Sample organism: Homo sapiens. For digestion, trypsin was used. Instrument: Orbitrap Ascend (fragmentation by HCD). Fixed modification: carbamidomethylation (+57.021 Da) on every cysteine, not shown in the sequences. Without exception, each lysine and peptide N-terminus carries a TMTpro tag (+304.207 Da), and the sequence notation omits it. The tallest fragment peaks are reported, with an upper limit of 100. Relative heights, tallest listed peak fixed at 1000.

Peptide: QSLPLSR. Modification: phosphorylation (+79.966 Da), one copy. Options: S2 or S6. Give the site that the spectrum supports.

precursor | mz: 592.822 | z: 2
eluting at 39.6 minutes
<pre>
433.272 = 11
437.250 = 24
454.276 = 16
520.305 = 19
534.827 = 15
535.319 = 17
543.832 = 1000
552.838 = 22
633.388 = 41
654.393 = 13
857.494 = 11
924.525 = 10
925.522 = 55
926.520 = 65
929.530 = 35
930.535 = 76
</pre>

b(2)+ at 520.305 and b(3)+ at 633.388: consistent with S6, not with S2. QSLPLS(ph)R, modified at S6.

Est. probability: 95%
Labelled peaks:
b(1)+	433.272
y(4)-H3PO4+	454.276
b(2)+	520.305
p-H3PO4++	543.832
b(3)+	633.388
y(6)-H3PO4+	654.393